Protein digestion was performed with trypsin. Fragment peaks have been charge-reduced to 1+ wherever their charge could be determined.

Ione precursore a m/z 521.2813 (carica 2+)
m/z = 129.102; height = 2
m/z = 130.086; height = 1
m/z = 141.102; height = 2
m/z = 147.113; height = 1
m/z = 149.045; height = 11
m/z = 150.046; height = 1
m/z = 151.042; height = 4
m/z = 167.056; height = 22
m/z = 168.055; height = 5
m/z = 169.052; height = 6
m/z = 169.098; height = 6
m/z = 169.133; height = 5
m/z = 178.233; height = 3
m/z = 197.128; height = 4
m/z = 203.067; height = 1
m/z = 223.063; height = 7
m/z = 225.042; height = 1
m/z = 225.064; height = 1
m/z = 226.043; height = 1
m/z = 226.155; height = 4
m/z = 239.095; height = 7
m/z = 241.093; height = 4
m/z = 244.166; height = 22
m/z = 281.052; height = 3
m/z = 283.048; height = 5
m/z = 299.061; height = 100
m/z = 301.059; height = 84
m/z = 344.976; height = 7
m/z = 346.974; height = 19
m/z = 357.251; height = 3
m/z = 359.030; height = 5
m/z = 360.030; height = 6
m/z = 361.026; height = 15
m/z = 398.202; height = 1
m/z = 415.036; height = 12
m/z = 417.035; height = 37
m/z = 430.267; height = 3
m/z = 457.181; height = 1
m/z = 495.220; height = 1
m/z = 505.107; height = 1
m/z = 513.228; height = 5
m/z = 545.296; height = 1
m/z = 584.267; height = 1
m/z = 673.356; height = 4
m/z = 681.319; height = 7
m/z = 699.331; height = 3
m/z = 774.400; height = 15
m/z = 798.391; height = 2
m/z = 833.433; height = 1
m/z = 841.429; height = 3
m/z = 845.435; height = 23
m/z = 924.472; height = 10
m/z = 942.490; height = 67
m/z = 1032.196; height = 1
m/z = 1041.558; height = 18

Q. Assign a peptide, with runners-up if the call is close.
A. VPATQDSVPK
Match confidence: firm

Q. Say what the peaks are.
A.
147.113 → y1+
244.166 → y2+
430.267 → y4+
545.296 → y5+
673.356 → y6+
774.400 → y7+
845.435 → y8+
942.490 → y9+
197.128 → b2+
699.331 → b7+
798.391 → b8+
129.102 → y1-H2O+
130.086 → y1-NH3+
226.155 → y2-H2O+
924.472 → y9-H2O+
681.319 → b7-H2O+
169.133 → a2+
1041.558 → p+
398.202 → int(PATQ)
513.228 → int(PATQD)

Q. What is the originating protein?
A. Uncharacterized protein LOC113503658 (LOC113503658, A0A7E5WMB6, Trichoplusia ni), residues 347 to 356.

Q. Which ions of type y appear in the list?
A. y1, y2, y4, y5, y6, y7, y8 and y9.